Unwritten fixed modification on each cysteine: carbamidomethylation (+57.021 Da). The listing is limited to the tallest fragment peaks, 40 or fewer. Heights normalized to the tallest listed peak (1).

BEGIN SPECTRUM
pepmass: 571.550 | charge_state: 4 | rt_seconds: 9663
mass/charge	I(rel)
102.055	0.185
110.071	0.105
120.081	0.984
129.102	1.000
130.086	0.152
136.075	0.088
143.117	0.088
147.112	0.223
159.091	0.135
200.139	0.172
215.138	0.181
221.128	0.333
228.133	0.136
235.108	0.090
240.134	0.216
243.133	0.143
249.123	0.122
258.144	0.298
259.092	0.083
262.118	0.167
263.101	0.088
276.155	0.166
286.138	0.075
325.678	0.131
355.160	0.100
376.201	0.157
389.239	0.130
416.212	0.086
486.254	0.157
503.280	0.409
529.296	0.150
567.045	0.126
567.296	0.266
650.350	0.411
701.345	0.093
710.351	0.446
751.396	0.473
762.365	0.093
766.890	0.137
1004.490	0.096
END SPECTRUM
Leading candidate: LEKDFEELKETGITFNLEK
ID confidence: very high
Other possibilities: none in contention
Elemental formula: C103H163N23O35; Theoretical neutral mass: 2282.1682 Da; Share of listed intensity explained: 89%; Bonds covered: 11 of 18; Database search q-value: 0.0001; Precursor neutral mass: 2282.171 Da; Residues whose order the peaks leave open: L1-E2, K3-D4, F5-E6, E7-L8, K9-G12
Fragment matches: 102.055 imm(E), 120.081 imm(F), 129.102 y1-H2O, 130.086 y1-NH3, 147.112 y1, 200.139 int NL-CO, 215.138 a2, 221.128 int TF-CO, 228.133 int NL, 235.108 int DF-CO, 243.133 b2, 249.123 int TF, 258.144 y2-H2O, 259.092 int EE, 262.118 int FN, 263.101 int DF, 276.155 y2, 325.678 y5²⁺, 376.201 y6²⁺, 389.239 y3, 416.212 int KETG, 486.254 b4, 503.280 y4, 567.045 precursor-H2O⁴⁺, 567.296 precursor-NH3⁴⁺, 650.350 y5, 701.345 b12-H2O²⁺, 710.351 b12²⁺, 751.396 y6, 762.365 b6, 766.890 b13²⁺, 1004.490 b8

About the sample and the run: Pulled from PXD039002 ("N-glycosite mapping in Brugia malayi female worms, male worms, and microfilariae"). Taxonomy: Brugia malayi. Conditions of this sample: material: whole worms; time: adult male; treatment: PNGase F deglycosylation in 18O water; extract: total tryptic peptides (no enrichment). The proteins were cleaved with trypsin. Run on Q Exactive.